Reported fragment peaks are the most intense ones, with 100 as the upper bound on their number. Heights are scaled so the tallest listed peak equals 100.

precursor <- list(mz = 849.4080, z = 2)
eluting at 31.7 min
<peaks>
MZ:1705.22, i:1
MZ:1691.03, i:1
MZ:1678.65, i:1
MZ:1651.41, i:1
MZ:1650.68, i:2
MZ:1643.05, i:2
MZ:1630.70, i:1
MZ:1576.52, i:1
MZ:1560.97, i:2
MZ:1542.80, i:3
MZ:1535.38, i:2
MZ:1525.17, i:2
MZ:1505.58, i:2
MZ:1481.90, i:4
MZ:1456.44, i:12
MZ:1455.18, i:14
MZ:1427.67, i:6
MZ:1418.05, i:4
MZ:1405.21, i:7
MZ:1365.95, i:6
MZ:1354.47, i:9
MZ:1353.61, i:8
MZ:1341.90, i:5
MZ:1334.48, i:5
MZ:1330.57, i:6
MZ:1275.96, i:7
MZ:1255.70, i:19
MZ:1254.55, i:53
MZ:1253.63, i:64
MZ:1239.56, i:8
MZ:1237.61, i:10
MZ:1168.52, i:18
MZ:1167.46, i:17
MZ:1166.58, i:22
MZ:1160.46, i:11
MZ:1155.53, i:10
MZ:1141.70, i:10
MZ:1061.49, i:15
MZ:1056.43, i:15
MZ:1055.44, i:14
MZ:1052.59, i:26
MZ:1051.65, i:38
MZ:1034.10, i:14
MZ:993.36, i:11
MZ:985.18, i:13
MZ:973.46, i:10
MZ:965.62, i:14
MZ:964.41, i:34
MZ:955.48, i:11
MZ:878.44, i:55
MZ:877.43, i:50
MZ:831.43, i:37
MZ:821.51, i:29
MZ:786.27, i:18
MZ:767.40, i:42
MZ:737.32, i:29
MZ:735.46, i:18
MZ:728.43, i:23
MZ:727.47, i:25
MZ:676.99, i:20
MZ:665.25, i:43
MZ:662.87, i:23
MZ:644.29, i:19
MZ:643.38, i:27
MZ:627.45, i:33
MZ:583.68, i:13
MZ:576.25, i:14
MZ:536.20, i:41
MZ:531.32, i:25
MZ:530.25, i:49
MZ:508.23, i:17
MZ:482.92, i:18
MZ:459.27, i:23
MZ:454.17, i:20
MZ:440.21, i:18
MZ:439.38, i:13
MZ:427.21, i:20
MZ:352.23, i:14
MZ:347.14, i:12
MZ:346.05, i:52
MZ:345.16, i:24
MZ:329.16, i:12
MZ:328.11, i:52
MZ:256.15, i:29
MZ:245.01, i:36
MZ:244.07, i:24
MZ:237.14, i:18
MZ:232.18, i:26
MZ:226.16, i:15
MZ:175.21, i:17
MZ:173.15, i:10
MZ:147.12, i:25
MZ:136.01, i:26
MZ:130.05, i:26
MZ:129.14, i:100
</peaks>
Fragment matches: y12 1253.63; y12 isotope 1254.55; b3 346.05; b3-H2O 328.11; y8 877.43; y5 530.25; y10 1051.65; b2 245.01; y9 964.41; y12++ 627.45; y6 643.38; y10 isotope 1052.59; y2 232.18; y14++ 727.47; y3 345.16; y4 459.27; y11 1166.58; y13++ 676.99; b4-H2O 427.21; y9++ 482.92; b11 1168.52; y11 isotope 1167.46; y1 175.21; b10 1055.44; y11++ 583.68; y8++ 439.38; b12 1239.56; b13 1353.61; b15-H2O 1505.58
Peptide: DETVSDSSPHIANIGR
Probability: 99%
Molecular formula: C69H112N22O28; Mass error: -0.1 ppm; Share of listed intensity explained: 43%; Neutral mass: 1696.801 Da

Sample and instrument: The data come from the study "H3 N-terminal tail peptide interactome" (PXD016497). The sample material stems from Xenopus laevis. The sample: material: egg extract; extract: biotinylated H3.3 N-terminal tail peptide pull-down, streptavidin beads. The proteins were cleaved with trypsin. Fragmentation by HCD; spectra measured on Orbitrap Fusion. MS2 resolution: low (0.5 m/z tolerance).